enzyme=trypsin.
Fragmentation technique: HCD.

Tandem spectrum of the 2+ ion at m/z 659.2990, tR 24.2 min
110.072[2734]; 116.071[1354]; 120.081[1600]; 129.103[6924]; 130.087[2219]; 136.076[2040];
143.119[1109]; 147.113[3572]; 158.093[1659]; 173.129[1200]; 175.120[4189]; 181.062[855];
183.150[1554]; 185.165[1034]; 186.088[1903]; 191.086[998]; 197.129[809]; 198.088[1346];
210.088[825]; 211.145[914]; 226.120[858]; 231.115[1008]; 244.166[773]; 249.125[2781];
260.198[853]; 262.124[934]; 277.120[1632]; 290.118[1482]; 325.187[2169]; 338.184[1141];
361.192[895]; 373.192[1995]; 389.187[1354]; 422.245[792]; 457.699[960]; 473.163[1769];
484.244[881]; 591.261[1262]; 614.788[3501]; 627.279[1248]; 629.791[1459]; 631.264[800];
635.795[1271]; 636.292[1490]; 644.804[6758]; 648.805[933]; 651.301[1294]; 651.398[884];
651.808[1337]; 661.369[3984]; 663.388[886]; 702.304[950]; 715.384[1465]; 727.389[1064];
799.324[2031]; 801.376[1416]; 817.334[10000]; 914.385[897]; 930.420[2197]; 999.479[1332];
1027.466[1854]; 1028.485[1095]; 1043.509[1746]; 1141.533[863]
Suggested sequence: ERDTEADPLNAS, 99%
PTMs: none | Calculated monoisotopic mass: 1316.5844 Da | Order not shown by the fragments: E1-E5, N10-S12
Interpreted peaks:
457.70 → b8++
484.24 → y5-NH3+
631.26 → b5+
702.30 → b6+
799.32 → b7-H2O+
817.33 → b7+
914.39 → b8+
999.48 → a9+
1027.47 → b9+